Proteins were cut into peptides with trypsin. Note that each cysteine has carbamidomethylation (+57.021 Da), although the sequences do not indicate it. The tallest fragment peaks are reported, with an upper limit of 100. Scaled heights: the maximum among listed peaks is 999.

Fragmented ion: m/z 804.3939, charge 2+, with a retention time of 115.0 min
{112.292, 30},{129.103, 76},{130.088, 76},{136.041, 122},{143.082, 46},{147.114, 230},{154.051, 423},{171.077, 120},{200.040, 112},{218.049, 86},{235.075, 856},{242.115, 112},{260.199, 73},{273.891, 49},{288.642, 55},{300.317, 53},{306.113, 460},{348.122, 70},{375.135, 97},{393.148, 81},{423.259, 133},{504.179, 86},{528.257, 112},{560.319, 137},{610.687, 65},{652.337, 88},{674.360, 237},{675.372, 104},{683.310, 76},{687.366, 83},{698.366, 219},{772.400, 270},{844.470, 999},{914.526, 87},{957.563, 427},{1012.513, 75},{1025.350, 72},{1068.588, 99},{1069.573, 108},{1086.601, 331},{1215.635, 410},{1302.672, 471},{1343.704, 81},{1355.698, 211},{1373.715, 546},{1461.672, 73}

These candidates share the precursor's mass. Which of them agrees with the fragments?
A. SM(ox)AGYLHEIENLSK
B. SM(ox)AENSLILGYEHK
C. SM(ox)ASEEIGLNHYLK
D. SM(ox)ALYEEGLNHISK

SM(ox)ASEEIGLNHYLK, choice C. Count the b and y ions that match: 7 for A, 7 for B, 16 for C and 7 for D.

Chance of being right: 99%
Fragment assignments:
mz,ion
147.114,y(1)
260.199,y(2)
423.259,y(3)
560.319,y(4)
674.360,y(5)
844.470,y(7)
957.563,y(8)
1086.601,y(9)
1215.635,y(10)
1302.672,y(11)
1373.715,y(12)
687.366,y(12)++
235.075,b(2)
306.113,b(3)
393.148,b(4)
1461.672,b(13)
129.103,y(1)-H2O
130.088,y(1)-NH3
1068.588,y(9)-H2O
1069.573,y(9)-NH3
1355.698,y(12)-H2O
171.077,b(2)-CH4SO
242.115,b(3)-CH4SO
375.135,b(4)-H2O
504.179,b(5)-H2O
528.257,LNHY internal